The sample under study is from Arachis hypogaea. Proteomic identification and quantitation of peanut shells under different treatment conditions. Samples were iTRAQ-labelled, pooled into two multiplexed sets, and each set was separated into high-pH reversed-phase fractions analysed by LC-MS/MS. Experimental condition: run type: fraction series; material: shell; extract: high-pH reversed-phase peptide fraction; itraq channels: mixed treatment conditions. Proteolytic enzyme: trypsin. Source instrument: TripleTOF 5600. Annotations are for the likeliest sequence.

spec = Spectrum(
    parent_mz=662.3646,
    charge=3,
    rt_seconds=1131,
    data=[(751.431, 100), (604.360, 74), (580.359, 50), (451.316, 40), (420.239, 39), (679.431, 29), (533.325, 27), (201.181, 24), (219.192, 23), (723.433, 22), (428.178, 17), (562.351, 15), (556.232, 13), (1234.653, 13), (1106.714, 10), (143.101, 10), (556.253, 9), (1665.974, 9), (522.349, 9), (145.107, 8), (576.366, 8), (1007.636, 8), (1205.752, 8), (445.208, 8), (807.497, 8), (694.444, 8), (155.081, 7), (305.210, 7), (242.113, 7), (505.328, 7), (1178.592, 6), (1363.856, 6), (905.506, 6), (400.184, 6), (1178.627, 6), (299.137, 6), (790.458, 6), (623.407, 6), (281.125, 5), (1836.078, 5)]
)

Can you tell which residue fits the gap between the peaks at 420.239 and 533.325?
The two peaks differ by 113.086; this matches leucine or isoleucine (L/I), residue mass 113.084.

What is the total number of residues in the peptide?
A total of 13 residues.

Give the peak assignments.
y1 +K(itraq8) at 451.32; y2 +E at 580.36; y3 +V at 679.43; y4 +Q at 807.50; y9 at 1234.65; b1 +(itraq8)-D at 420.24; b2 +L at 533.33; b3 +A at 604.36; b4 +F at 751.43; b6 +PG at 905.51; b9 +SGE at 1178.59; y2-H2O at 562.35; y4-NH3 at 790.46; a2 at 505.33; a3 at 576.37; a4 at 723.43; int(PG) at 155.08; int(PGS) at 242.11; int(PGSG) at 299.14; int(PGSGE) at 428.18; int(PGSGEQ) at 556.23; cleaved tag at 305.21

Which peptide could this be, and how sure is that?
(itraq8)-DLAFPGSGEQVEK(itraq8) (almost certain)